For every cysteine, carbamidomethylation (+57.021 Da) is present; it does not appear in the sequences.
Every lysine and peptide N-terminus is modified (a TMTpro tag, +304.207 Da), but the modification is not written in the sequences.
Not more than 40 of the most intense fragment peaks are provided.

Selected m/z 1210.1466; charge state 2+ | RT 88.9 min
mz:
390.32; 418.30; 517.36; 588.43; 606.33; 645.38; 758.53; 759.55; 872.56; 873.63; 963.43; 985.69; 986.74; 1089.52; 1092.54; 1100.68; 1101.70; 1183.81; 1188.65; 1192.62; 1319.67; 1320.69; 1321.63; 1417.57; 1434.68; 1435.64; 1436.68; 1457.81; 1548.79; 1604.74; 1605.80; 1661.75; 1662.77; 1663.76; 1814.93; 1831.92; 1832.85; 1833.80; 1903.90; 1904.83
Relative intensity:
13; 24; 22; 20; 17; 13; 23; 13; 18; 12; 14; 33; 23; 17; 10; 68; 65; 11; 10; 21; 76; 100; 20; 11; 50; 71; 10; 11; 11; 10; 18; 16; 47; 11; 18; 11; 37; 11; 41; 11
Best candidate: IVAGLGGIDNIEEVEGCITR - 80% or IVAGLGGLDNIEEVEGCITR - 15%
Precursor neutral mass: 2418.279 Da
Peak labels for the leading candidate:
m/z 390.32: a1+
m/z 418.30: b1+
m/z 517.36: b2+
m/z 588.43: b3+
m/z 606.33: y5+
m/z 645.38: b4+
m/z 758.53: b5+
m/z 759.55: b5+ isotope
m/z 872.56: b7+
m/z 873.63: b7+ isotope
m/z 963.43: y8+
m/z 985.69: b8+
m/z 986.74: b8+ isotope
m/z 1092.54: y9+
m/z 1100.68: b9+
m/z 1188.65: y10-NH3+
m/z 1319.67: y11+
m/z 1417.57: y12-NH3+
m/z 1434.68: y12+
m/z 1604.74: y14+
m/z 1661.75: y15+
m/z 1814.93: y17-NH3+
m/z 1831.92: y17+

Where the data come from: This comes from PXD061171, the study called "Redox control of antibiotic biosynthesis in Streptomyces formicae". Species of origin: Streptomyces formicae. The proteins were cleaved with trypsin. Mass spectrometer Orbitrap Eclipse, fragmentation CID. Fragments were measured at unit resolution, so match them within 0.5 m/z.